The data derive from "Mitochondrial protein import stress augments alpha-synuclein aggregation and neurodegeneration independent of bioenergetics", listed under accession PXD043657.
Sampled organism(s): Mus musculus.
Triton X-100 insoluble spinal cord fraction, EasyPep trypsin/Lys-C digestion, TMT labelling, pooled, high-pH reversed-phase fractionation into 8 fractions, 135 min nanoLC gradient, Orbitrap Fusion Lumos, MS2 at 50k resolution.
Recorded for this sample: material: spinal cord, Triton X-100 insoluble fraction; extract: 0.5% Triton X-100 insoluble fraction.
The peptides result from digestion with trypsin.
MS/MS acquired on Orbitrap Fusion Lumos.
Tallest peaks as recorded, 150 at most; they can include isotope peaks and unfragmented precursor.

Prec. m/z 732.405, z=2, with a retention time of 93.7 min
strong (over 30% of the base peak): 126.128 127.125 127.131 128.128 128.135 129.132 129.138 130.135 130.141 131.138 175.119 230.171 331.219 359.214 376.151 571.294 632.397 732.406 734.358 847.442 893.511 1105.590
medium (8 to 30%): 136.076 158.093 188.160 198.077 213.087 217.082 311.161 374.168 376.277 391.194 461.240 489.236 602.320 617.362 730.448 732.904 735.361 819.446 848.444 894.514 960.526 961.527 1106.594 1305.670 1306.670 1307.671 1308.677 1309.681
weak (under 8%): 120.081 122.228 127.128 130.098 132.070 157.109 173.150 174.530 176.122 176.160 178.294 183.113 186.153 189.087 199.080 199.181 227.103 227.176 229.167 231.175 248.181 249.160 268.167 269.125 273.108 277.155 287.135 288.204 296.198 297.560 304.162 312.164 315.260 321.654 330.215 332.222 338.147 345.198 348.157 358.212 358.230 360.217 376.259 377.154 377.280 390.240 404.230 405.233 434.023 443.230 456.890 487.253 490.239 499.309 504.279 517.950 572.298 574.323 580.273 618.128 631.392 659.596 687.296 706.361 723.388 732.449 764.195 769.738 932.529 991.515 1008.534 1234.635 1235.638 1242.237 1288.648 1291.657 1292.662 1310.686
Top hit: [+229.1629]-EPDYILLSER
Confidence: near certain
Alternative assignments: n/a
PTMs: a TMT 6/10/11-plex tag on the N-terminus | Monoisotopic mass: 1462.7870 Da | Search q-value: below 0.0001 | Neutral mass: 1462.795 Da
Assigned peaks:
126.128	reporter ion
127.125	reporter ion
127.128	reporter ion
127.131	reporter ion
128.128	reporter ion
128.135	reporter ion
129.132	reporter ion
129.138	reporter ion
130.135	reporter ion
130.141	reporter ion
131.138	reporter ion
136.076	imm(Y)
157.109	y1-H2O
158.093	y1-NH3
175.119	y1
176.122	y1 iso1
189.087	internal SE-CO
199.181	internal IL-CO
213.087	internal PD
217.082	internal SE
227.176	internal IL
230.171	tag ion
231.175	tag ion iso1
249.160	internal YI-CO
277.155	internal YI
287.135	y2-NH3
304.162	y2
331.219	a1
332.222	a1 iso1
359.214	b1
360.217	b1 iso1
374.168	y3-NH3
376.151	internal PDY
377.154	internal PDY iso1
390.240	internal YIL
391.194	y3
487.253	y4-NH3
489.236	internal PDYI
490.239	internal PDYI iso1
504.279	y4
571.294	b3
572.298	b3 iso1
602.320	internal PDYIL
617.362	y5
706.361	a4
730.448	y6
732.406	p^2+
732.904	p^2+ iso1
734.358	b4
735.361	b4 iso1
819.446	a5
847.442	b5
848.444	b5 iso1
893.511	y7
894.514	y7 iso1
932.529	a6
960.526	b6
961.527	b6 iso1
991.515	y8-NH3
1008.534	y8
1105.590	y9
1106.594	y9 iso1